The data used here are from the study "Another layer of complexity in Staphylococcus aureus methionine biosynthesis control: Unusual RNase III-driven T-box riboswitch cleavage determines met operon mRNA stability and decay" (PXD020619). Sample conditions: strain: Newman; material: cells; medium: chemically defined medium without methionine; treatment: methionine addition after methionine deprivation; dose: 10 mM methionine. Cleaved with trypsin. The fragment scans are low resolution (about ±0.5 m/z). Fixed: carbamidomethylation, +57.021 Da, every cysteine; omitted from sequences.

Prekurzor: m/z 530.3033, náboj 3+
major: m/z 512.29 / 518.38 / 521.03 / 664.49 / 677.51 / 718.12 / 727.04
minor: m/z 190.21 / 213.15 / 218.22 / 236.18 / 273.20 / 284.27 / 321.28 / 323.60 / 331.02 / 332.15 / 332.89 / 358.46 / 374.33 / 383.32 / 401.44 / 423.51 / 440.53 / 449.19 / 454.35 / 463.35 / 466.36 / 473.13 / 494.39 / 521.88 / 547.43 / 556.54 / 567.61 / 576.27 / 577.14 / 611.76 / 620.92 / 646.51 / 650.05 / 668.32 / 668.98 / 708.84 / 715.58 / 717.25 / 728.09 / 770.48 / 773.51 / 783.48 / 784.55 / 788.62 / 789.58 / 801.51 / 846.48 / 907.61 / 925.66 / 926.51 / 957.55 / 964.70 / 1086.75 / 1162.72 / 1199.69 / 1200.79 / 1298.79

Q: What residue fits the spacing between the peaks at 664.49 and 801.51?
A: The spacing comes out at 137.02. That corresponds to histidine (H), residue mass 137.06.

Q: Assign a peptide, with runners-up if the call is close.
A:
  K(+8)VLEFYHPEFK(+8)K(+8), 0.99

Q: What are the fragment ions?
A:
* 218.22 = b2-H2O
* 332.89 = y5²⁺
* 401.44 = y6²⁺
* 454.35 = b7-H2O²⁺
* 463.35 = b7²⁺
* 547.43 = y8-H2O²⁺
* 556.54 = y8²⁺
* 576.27 = b9²⁺
* 620.92 = y9²⁺
* 646.51 = y5-H2O
* 650.05 = b10²⁺
* 664.49 = y5
* 668.32 = y10-H2O²⁺
* 677.51 = y10²⁺
* 708.84 = b11-H2O²⁺
* 718.12 = b11²⁺
* 727.04 = y11²⁺
* 770.48 = b6-H2O
* 788.62 = b6
* 801.51 = y6
* 925.66 = b7
* 926.51 = b7+i
* 1298.79 = b10

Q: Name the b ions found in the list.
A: b6, b7, b9, b10 and b11.

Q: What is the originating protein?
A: UPF0473 protein NWMN_1516 (NWMN_1516, A6QHF6), residues 33 to 44.

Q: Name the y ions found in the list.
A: y5, y6, y8, y9, y10 and y11.